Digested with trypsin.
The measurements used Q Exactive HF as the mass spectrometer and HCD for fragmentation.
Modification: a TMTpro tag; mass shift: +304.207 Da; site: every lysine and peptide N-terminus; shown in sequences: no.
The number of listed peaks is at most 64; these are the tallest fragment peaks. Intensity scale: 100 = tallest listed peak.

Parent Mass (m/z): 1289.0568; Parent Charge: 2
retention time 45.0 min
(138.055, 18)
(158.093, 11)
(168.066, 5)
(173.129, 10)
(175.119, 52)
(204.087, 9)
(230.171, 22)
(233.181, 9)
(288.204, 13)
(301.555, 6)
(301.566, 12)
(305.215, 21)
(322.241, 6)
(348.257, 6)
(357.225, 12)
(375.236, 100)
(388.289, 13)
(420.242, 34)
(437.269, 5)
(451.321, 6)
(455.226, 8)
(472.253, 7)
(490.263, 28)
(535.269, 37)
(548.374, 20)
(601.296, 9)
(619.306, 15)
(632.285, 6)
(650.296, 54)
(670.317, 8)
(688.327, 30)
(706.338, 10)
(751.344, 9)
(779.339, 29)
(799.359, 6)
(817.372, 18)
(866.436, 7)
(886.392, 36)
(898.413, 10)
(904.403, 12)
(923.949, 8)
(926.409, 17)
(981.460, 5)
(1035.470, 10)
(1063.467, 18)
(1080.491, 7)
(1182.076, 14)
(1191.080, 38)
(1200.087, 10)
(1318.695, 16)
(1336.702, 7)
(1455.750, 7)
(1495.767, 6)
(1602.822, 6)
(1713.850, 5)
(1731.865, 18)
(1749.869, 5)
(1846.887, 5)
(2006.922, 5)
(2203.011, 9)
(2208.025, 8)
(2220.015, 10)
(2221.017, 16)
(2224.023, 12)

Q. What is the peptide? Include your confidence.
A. DDDEFHKS[+79.9663]ES[+79.9663]EDSIR (confidence 0.98)

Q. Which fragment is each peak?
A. 158.093 y_1-NH3, 175.119 y_1, 288.204 y_2, 305.215 whole tag, 357.225 y_3-H2O, 375.236 y_3, 420.242 b_1, 472.253 y_4-H2O, 490.263 y_4, 535.269 b_2, 601.296 y_5-H2O, 619.306 y_5, 632.285 b_3-H2O, 650.296 b_3, 688.327 y_6-H3PO4, 751.344 a_4, 779.339 b_4, 817.372 y_7-H3PO4, 898.413 a_5, 926.409 b_5, 1035.470 a_6, 1063.467 b_6, 1495.767 b_7

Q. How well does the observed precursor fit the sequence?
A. That is an error of +0.9 ppm, since the calculated m/z is 1289.0556.

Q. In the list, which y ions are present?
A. y1, y2, y3, y4 and y5.